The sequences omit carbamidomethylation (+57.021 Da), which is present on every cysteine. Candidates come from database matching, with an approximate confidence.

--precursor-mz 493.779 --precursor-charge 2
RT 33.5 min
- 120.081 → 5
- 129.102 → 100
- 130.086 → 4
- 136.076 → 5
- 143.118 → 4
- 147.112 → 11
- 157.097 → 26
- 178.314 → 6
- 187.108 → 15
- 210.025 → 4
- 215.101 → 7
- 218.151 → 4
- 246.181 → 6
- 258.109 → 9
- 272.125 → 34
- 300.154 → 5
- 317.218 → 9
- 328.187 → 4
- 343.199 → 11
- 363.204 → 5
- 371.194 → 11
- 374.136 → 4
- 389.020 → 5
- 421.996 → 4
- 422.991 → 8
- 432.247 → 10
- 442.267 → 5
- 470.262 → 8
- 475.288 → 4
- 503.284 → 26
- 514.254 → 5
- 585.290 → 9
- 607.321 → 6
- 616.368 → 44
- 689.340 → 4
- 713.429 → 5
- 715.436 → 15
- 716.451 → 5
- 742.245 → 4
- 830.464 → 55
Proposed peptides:
1. EAAVLELNK, 0.70
2. VGDVINELK, 0.05
The evidence is split between these peptides.
Observed mass: 985.543 Da
What each peak is, taking the likeliest candidate: y1-H2O = 129.102; y5 = 616.368; b3 = 272.125; y4 = 503.284; y6 = 715.436; b4 = 371.194; a4 = 343.199; y1 = 147.112; internal-LELN = 470.262; y1-NH3 = 130.086

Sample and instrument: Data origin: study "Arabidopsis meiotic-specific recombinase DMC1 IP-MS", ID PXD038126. Taxonomy: Arabidopsis thaliana. Sample details: treatment: anti-FLAG immunoprecipitation. The protein sample was treated with trypsin for digestion. The peptide ions were fragmented by HCD; the mass spectrometer was Orbitrap Fusion Lumos.